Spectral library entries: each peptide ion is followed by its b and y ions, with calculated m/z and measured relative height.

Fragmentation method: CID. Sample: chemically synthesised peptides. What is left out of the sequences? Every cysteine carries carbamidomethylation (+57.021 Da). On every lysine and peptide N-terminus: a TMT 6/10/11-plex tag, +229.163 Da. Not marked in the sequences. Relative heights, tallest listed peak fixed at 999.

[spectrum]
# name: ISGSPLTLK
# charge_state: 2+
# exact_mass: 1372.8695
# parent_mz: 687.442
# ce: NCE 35
Masse 343.25 Int. 360 "b1+"
Masse 376.28 Int. 450 "y1+"
Masse 400.78 Int. 20 "y5++"
Masse 430.29 Int. 200 "b2+"
Masse 487.31 Int. 220 "b3+"
Masse 489.36 Int. 270 "y2+"
Masse 574.34 Int. 679 "b4+"
Masse 590.41 Int. 330 "y3+"
Masse 671.39 Int. 10 "b5+"
Masse 703.49 Int. 60 "y4+"
Masse 784.48 Int. 200 "b6+"
Masse 800.54 Int. 999 "y5+"
Masse 885.52 Int. 230 "b7+"
Masse 887.58 Int. 180 "y6+"
Masse 944.60 Int. 300 "y7+"
Masse 998.61 Int. 200 "b8+"
Masse 1031.63 Int. 959 "y8+"

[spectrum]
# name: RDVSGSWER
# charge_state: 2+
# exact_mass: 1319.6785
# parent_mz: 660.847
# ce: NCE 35
Masse 304.16 Int. 48 "y2+"
Masse 317.65 Int. 12 "y5++"
Masse 344.20 Int. 440 "b4++"
Masse 361.17 Int. 12 "y6++"
Masse 372.71 Int. 24 "b5++"
Masse 386.27 Int. 321 "b1+"
Masse 416.23 Int. 48 "b6++"
Masse 468.21 Int. 12 "y8++"
Masse 490.24 Int. 95 "y3+"
Masse 501.30 Int. 476 "b2+"
Masse 509.27 Int. 83 "b7++"
Masse 573.79 Int. 595 "b8++"
Masse 577.27 Int. 83 "y4+"
Masse 600.37 Int. 107 "b3+"
Masse 634.29 Int. 190 "y5+"
Masse 687.40 Int. 59 "b4+"
Masse 721.33 Int. 155 "y6+"
Masse 744.42 Int. 36 "b5+"
Masse 820.39 Int. 856 "y7+"
Masse 831.45 Int. 59 "b6+"
Masse 935.42 Int. 833 "y8+"
Masse 1017.53 Int. 119 "b7+"
Masse 1146.57 Int. 999 "b8+"

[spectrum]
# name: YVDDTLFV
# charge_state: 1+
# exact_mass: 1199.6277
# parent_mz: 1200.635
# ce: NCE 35
Masse 393.23 Int. 70 "b1+"
Masse 492.30 Int. 90 "b2+"
Masse 607.33 Int. 380 "b3+"
Masse 722.36 Int. 779 "b4+"
Masse 823.40 Int. 440 "b5+"
Masse 936.49 Int. 919 "b6+"
Masse 1083.56 Int. 999 "b7+"

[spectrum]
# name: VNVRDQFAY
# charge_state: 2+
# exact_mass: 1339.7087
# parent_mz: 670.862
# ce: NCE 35
Masse 253.12 Int. 30 "y2+"
Masse 329.24 Int. 110 "b1+"
Masse 349.73 Int. 70 "b4++"
Masse 400.19 Int. 10 "y3+"
Masse 407.24 Int. 699 "b5++"
Masse 443.28 Int. 130 "b2+"
Masse 471.27 Int. 170 "b6++"
Masse 528.25 Int. 60 "y4+"
Masse 542.35 Int. 180 "b3+"
Masse 544.81 Int. 420 "b7++"
Masse 580.32 Int. 999 "b8++"
Masse 643.27 Int. 170 "y5+"
Masse 698.45 Int. 30 "b4+"
Masse 799.37 Int. 60 "y6+"
Masse 813.48 Int. 240 "b5+"
Masse 898.44 Int. 70 "y7+"
Masse 941.54 Int. 40 "b6+"
Masse 1012.48 Int. 320 "y8+"
Masse 1088.60 Int. 50 "b7+"
Masse 1159.64 Int. 30 "b8+"

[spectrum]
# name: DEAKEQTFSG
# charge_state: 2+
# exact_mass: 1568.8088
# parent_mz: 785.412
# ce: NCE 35
Masse 310.14 Int. 10 "y3+"
Masse 345.20 Int. 190 "b1+"
Masse 474.24 Int. 230 "b2+"
Masse 516.29 Int. 400 "b5++"
Masse 539.25 Int. 20 "y5+"
Masse 545.28 Int. 60 "b3+"
Masse 580.32 Int. 719 "b6++"
Masse 630.85 Int. 729 "b7++"
Masse 668.29 Int. 70 "y6+"
Masse 704.38 Int. 999 "b8++"
Masse 747.90 Int. 849 "b9++"
Masse 902.53 Int. 90 "b4+"
Masse 1025.55 Int. 80 "y7+"
Masse 1031.58 Int. 100 "b5+"
Masse 1096.58 Int. 230 "y8+"
Masse 1159.64 Int. 60 "b6+"
Masse 1225.63 Int. 240 "y9+"
Masse 1260.68 Int. 20 "b7+"

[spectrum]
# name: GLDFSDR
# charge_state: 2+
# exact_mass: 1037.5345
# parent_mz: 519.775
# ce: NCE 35
Masse 175.12 Int. 340 "y1+"
Masse 287.19 Int. 40 "b1+"
Masse 290.15 Int. 20 "y2+"
Masse 377.18 Int. 10 "y3+"
Masse 400.28 Int. 80 "b2+"
Masse 515.30 Int. 999 "b3+"
Masse 524.25 Int. 160 "y4+"
Masse 639.27 Int. 30 "y5+"
Masse 662.37 Int. 100 "b4+"
Masse 749.40 Int. 90 "b5+"
Masse 752.36 Int. 20 "y6+"
Masse 864.43 Int. 709 "b6+"

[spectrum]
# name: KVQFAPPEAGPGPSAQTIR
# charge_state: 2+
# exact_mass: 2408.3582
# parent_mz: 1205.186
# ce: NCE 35
Masse 463.76 Int. 10 "y9++"
Masse 587.43 Int. 140 "b1+"
Masse 588.35 Int. 30 "y5+"
Masse 675.38 Int. 20 "y6+"
Masse 686.50 Int. 80 "b2+"
Masse 713.93 Int. 10 "b9++"
Masse 772.43 Int. 40 "y7+"
Masse 814.56 Int. 210 "b3+"
Masse 819.47 Int. 10 "b12++"
Masse 829.45 Int. 30 "y8+"
Masse 911.98 Int. 10 "y18++"
Masse 926.51 Int. 90 "y9+"
Masse 961.62 Int. 320 "b4+"
Masse 983.53 Int. 160 "y10+"
Masse 1011.06 Int. 20 "b16++"
Masse 1032.66 Int. 799 "b5+"
Masse 1054.56 Int. 250 "y11+"
Masse 1118.13 Int. 40 "b18++"
Masse 1129.71 Int. 150 "b6+"
Masse 1183.61 Int. 150 "y12+"
Masse 1280.66 Int. 80 "y13+"
Masse 1355.81 Int. 180 "b8+"
Masse 1377.71 Int. 999 "y14+"
Masse 1426.85 Int. 110 "b9+"
Masse 1448.75 Int. 220 "y15+"
Masse 1483.87 Int. 60 "b10+"
Masse 1595.82 Int. 130 "y16+"
Masse 1637.94 Int. 20 "b12+"
Masse 1723.88 Int. 180 "y17+"
Masse 1822.94 Int. 140 "y18+"
Masse 1893.06 Int. 20 "b15+"

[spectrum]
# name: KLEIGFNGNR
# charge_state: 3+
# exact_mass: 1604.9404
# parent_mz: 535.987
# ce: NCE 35
Masse 175.12 Int. 80 "y1+"
Masse 230.62 Int. 110 "y4++"
Masse 294.22 Int. 160 "b1++"
Masse 346.18 Int. 30 "y3+"
Masse 350.76 Int. 130 "b2++"
Masse 415.28 Int. 999 "b3++"
Masse 460.23 Int. 50 "y4+"
Masse 471.82 Int. 380 "b4++"
Masse 500.33 Int. 320 "b5++"
Masse 510.27 Int. 40 "y9++"
Masse 573.87 Int. 270 "b6++"
Masse 587.43 Int. 40 "b1+"
Masse 607.29 Int. 70 "y5+"
Masse 630.89 Int. 370 "b7++"
Masse 659.40 Int. 220 "b8++"
Masse 664.32 Int. 350 "y6+"
Masse 700.51 Int. 10 "b2+"
Masse 716.42 Int. 789 "b9++"
Masse 777.40 Int. 360 "y7+"
Masse 829.55 Int. 40 "b3+"
Masse 906.44 Int. 90 "y8+"
Masse 942.64 Int. 20 "b4+"
Masse 999.66 Int. 10 "b5+"
Masse 1019.53 Int. 100 "y9+"

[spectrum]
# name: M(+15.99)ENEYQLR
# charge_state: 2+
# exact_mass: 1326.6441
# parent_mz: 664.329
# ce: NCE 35
Masse 506.25 Int. 100 "b2+"
Masse 579.32 Int. 999 "y4+"
Masse 749.33 Int. 599 "b4+"
Masse 822.41 Int. 599 "y6+"
Masse 912.40 Int. 100 "b5+"
Masse 951.45 Int. 300 "y7+"
Masse 1040.46 Int. 200 "b6+"
Masse 1153.54 Int. 200 "b7+"

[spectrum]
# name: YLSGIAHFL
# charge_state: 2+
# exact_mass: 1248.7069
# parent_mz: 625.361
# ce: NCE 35
Masse 279.17 Int. 50 "y2+"
Masse 393.23 Int. 20 "b1+"
Masse 416.23 Int. 120 "y3+"
Masse 486.28 Int. 999 "b7++"
Masse 487.27 Int. 909 "y4+"
Masse 506.32 Int. 30 "b2+"
Masse 559.81 Int. 579 "b8++"
Masse 593.35 Int. 30 "b3+"
Masse 650.37 Int. 70 "b4+"
Masse 744.40 Int. 10 "y7+"
Masse 763.46 Int. 250 "b5+"
Masse 834.49 Int. 949 "b6+"
Masse 857.49 Int. 10 "y8+"
Masse 971.55 Int. 90 "b7+"

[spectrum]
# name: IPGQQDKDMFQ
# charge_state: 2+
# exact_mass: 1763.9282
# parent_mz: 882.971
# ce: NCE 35
Masse 343.25 Int. 330 "b1+"
Masse 425.19 Int. 20 "y3+"
Masse 440.31 Int. 10 "b2+"
Masse 497.33 Int. 10 "b3+"
Masse 613.37 Int. 20 "b7++"
Masse 625.39 Int. 40 "b4+"
Masse 670.88 Int. 709 "b8++"
Masse 711.85 Int. 579 "y10++"
Masse 736.40 Int. 200 "b9++"
Masse 753.45 Int. 50 "b5+"
Masse 809.94 Int. 490 "b10++"
Masse 868.47 Int. 210 "b6+"
Masse 897.47 Int. 360 "y5+"
Masse 1012.50 Int. 60 "y6+"
Masse 1140.56 Int. 30 "y7+"
Masse 1268.61 Int. 10 "y8+"
Masse 1325.64 Int. 30 "y9+"
Masse 1422.69 Int. 999 "y10+"

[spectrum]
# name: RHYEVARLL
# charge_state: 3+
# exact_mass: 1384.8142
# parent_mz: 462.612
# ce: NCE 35
Masse 132.10 Int. 13 "y1+"
Masse 193.64 Int. 51 "b1++"
Masse 245.19 Int. 77 "y2+"
Masse 262.17 Int. 103 "b2++"
Masse 286.20 Int. 13 "y5++"
Masse 343.70 Int. 90 "b3++"
Masse 386.27 Int. 410 "b1+"
Masse 401.29 Int. 51 "y3+"
Masse 408.22 Int. 948 "b4++"
Masse 432.25 Int. 90 "y7++"
Masse 457.76 Int. 64 "b5++"
Masse 472.32 Int. 320 "y4+"
Masse 493.27 Int. 269 "b6++"
Masse 500.78 Int. 525 "y8++"
Masse 523.33 Int. 26 "b2+"
Masse 571.39 Int. 999 "y5+"
Masse 627.87 Int. 64 "b8++"
Masse 700.44 Int. 487 "y6+"
Masse 815.44 Int. 13 "b4+"
Masse 863.50 Int. 243 "y7+"
Masse 1000.56 Int. 64 "y8+"